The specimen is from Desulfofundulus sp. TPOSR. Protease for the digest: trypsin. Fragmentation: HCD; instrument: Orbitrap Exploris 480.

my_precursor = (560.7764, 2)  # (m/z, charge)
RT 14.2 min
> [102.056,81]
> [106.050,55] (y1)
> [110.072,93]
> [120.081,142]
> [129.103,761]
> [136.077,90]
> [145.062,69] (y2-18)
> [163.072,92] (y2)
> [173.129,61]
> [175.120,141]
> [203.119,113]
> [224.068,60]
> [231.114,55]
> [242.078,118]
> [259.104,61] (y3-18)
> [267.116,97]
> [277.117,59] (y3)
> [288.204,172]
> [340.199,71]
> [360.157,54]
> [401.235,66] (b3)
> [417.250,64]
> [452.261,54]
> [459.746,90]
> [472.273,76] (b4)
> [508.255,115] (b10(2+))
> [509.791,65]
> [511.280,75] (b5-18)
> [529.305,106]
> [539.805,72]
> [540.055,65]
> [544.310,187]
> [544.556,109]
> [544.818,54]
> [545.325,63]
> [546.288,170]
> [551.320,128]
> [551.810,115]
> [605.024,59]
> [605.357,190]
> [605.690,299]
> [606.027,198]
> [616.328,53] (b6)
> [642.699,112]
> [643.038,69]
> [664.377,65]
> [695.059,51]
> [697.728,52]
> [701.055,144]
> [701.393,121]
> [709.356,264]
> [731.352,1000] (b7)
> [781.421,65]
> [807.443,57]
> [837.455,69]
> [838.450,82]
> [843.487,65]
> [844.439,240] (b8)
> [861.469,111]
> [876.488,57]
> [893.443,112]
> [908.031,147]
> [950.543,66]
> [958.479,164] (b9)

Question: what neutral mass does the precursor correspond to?
1119.538 Da, where the mass equals 2 times (m/z − 1.00728).

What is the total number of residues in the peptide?
Residues: 11.

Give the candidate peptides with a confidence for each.
RIMAGSDINGS
Estimated confidence: firm
Alternative assignments: -

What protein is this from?
Uncharacterized protein (GFC01_08200, A0A6N7IQQ0, Desulfofundulus thermobenzoicus), residues 203 to 213.

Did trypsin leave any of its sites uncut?
Missed cleavage count: 1; located after R1.

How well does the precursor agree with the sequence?
Calc. m/z 560.7744, error +3.6 ppm.